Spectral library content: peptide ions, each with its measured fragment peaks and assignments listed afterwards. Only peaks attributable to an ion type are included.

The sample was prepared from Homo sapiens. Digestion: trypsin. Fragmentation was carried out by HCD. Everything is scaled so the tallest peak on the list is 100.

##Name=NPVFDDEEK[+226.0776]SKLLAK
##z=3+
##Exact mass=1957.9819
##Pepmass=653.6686
|mz|intensity|Ion|
|:---|:---|:---|
|120.081|87|immonium F|
|129.102|100|y1-H2O|
|147.113|45|y1|
|200.139|12|y2-H2O|
|201.123|13|y2-NH3|
|212.103|17|b2|
|218.150|29|y2|
|294.145|17|b3-NH3|
|311.170|14|b3|
|331.234|12|y3|
|444.318|8|y4|
|562.828|4|y8-H2O^2|
|659.445|14|y6|
|693.868|25|y10^2|
|751.382|32|y11^2|
|824.916|50|y12^2|
|874.453|12|y13^2|
|1013.620|5|y7|
|1142.658|3|y8|
|1386.730|2|y10|
|1501.756|2|y11|
//
Reliability: fairly confident, 85%

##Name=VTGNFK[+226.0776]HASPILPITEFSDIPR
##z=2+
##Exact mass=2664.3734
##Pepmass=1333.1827
|mz|intensity|Ion|
|:---|:---|:---|
|110.070|6|immonium H|
|175.118|15|y1|
|209.102|4|int HA|
|255.143|11|y2-NH3|
|272.170|47|y2|
|372.185|4|b4|
|385.253|73|y3|
|464.242|4|int K[+226.0776]H-CO|
|492.234|7|int K[+226.0776]H|
|500.279|5|y4|
|502.241|4|int FK[+226.0776]|
|519.251|6|b5|
|587.310|8|y5|
|673.306|3|int GNFK[+226.0776]|
|734.378|20|y6|
|855.412|7|b6-H2O|
|856.399|13|b6-NH3|
|863.419|8|y7|
|873.423|22|b6|
|964.467|17|y8|
|982.485|24|a7|
|993.457|5|b7-NH3|
|1010.480|51|b7|
|1053.523|16|a8|
|1081.517|58|b8|
|1150.538|16|b9-H2O|
|1168.549|62|b9|
|1174.602|100|y10|
|1233.131|5|y20^2|
|1287.687|27|y11|
|1324.682|80|parent-NH3^2|
|1378.685|18|b11|
|1491.769|36|b12|
|1492.771|41|b12+i|
|1497.821|88|y13|
|1498.824|89|y13+i|
|1584.853|59|y14|
|1585.855|68|y14+i|
|1655.890|46|y15|
|1656.891|58|y15+i|
|1701.905|4|b14|
|1702.904|6|b14+i|
|1792.947|39|y16|
|1793.949|58|y16+i|
//
Reliability: fairly confident, 90%